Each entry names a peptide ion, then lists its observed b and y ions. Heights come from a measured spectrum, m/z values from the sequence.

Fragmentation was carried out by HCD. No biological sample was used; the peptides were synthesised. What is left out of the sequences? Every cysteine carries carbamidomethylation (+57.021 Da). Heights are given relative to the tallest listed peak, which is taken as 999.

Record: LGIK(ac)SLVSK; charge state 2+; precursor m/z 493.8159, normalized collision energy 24
- 873.540 : 859 y8
- 840.519 : 30 b8
- 816.519 : 320 y7
- 753.487 : 120 b7
- 703.435 : 989 y6
- 654.419 : 70 b6
- 541.334 : 60 b5
- 533.329 : 679 y5
- 454.302 : 240 b4
- 446.297 : 90 y4
- 437.274 : 569 y8^2
- 408.763 : 999 y7^2
- 352.221 : 80 y6^2
- 333.213 : 160 y3
- 284.197 : 180 b3
- 234.145 : 460 y2
- 171.113 : 230 b2
- 147.113 : 130 y1

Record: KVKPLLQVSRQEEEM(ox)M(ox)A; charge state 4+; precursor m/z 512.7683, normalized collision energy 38
- 832.970 : 695 b14^2
- 807.545 : 130 b7
- 768.449 : 825 b13^2
- 703.928 : 348 b12^2
- 679.487 : 217 b6
- 639.406 : 43 b11^2
- 607.634 : 43 y15^3
- 575.377 : 43 b10^2
- 566.402 : 261 b5
- 555.649 : 565 b14^3
- 512.635 : 999 b13^3
- 469.621 : 391 b12^3
- 453.810 : 130 b8^2
- 453.318 : 43 b4
- 426.607 : 87 b11^3
- 404.276 : 304 b7^2
- 384.126 : 43 y3
- 356.266 : 348 b3
- 340.247 : 348 b6^2
- 283.705 : 43 b5^2
- 237.090 : 391 y2
- 228.171 : 565 b2

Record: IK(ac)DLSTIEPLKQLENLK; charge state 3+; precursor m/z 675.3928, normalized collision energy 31
- 1512.863 : 30 y13
- 1425.831 : 40 y12
- 1324.783 : 60 y11
- 1211.699 : 190 y10
- 1082.657 : 519 y9
- 985.604 : 40 y8
- 956.044 : 420 y16^2
- 882.991 : 20 b15^2
- 872.520 : 120 y7
- 870.991 : 999 y15^2
- 813.472 : 270 b7
- 756.935 : 340 y13^2
- 744.425 : 110 y6
- 713.419 : 100 y12^2
- 704.906 : 10 b12^2
- 700.388 : 60 b6
- 662.895 : 60 y11^2
- 616.366 : 70 y5
- 606.353 : 50 y10^2
- 599.340 : 20 b5
- 541.832 : 280 y9^2
- 503.282 : 50 y4
- 436.764 : 40 y7^2
- 399.224 : 250 b3
- 374.240 : 60 y3
- 284.197 : 280 b2
- 260.197 : 60 y2
- 147.113 : 100 y1

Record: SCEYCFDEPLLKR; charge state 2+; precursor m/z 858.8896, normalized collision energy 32
- 1469.709 : 310 y11
- 1340.667 : 559 y10
- 1177.603 : 999 y9
- 1017.573 : 779 y8
- 870.504 : 549 y7
- 755.477 : 659 y6
- 735.358 : 70 y11^2
- 700.207 : 50 b5
- 670.837 : 100 y10^2
- 626.435 : 889 y5
- 589.305 : 130 y9^2
- 540.176 : 140 b4
- 416.298 : 120 y3
- 377.113 : 759 b3
- 303.214 : 210 y2
- 248.070 : 659 b2
- 175.119 : 310 y1

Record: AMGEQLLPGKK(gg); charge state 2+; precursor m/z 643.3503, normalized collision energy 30
- 1083.616 : 90 y9
- 1026.594 : 20 y8
- 897.552 : 50 y7
- 769.493 : 110 y6
- 743.376 : 60 b7
- 656.409 : 250 y5
- 630.292 : 90 b6
- 607.832 : 10 y10^2
- 543.325 : 999 y4
- 517.208 : 40 b5
- 446.272 : 70 y3
- 389.251 : 40 y2
- 389.149 : 40 b4
- 261.156 : 60 y1
- 260.106 : 50 b3
- 203.085 : 50 b2

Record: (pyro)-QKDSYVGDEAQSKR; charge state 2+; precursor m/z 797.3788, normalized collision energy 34
- 1354.623 : 50 y12
- 1239.596 : 70 y11
- 1152.564 : 130 y10
- 989.501 : 500 y9
- 890.433 : 999 y8
- 876.373 : 40 b8
- 833.411 : 100 y7
- 718.384 : 250 y6
- 704.325 : 50 b6
- 677.815 : 20 y12^2
- 620.302 : 40 y11^2
- 605.257 : 120 b5
- 589.342 : 110 y5
- 518.305 : 60 y4
- 495.254 : 20 y9^2
- 445.720 : 20 y8^2
- 442.193 : 140 b4
- 390.246 : 80 y3
- 355.161 : 190 b3
- 303.214 : 30 y2
- 240.134 : 150 b2
- 175.119 : 170 y1

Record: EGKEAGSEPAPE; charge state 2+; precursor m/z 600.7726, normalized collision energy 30
- 956.432 : 270 b10
- 885.395 : 10 b9
- 788.342 : 80 b8
- 659.299 : 20 b7
- 572.267 : 10 b6
- 515.246 : 20 b5
- 444.209 : 20 b4
- 443.201 : 10 b9^2
- 413.203 : 60 y4
- 316.150 : 20 y3
- 245.113 : 999 y2

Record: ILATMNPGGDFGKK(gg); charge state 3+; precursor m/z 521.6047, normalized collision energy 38
- 1033.506 : 130 y9
- 919.463 : 999 y8
- 822.410 : 609 y7
- 765.389 : 490 y6
- 708.367 : 260 y5
- 644.344 : 110 b6
- 593.341 : 529 y4
- 517.257 : 40 y9^2
- 460.235 : 480 y8^2
- 446.272 : 539 y3
- 399.260 : 80 b4
- 389.251 : 410 y2
- 298.213 : 90 b3
- 261.156 : 400 y1
- 227.175 : 579 b2

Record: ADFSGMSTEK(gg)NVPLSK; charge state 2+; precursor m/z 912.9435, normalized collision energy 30
- 1491.747 : 30 y13
- 1404.715 : 80 y12
- 1381.605 : 70 b12
- 1347.694 : 50 y11
- 1282.537 : 30 b11
- 1216.653 : 230 y10
- 1129.621 : 110 y9
- 1028.573 : 70 y8
- 899.531 : 120 y7
- 819.911 : 40 y14^2
- 797.313 : 20 b8
- 746.377 : 30 y13^2
- 702.861 : 30 y12^2
- 657.393 : 80 y6
- 609.234 : 40 b6
- 565.314 : 40 y9^2
- 543.350 : 80 y5
- 478.193 : 60 b5
- 444.282 : 999 y4
- 421.172 : 40 b4
- 347.229 : 70 y3
- 334.140 : 70 b3
- 234.145 : 290 y2
- 187.071 : 50 b2
- 147.113 : 60 y1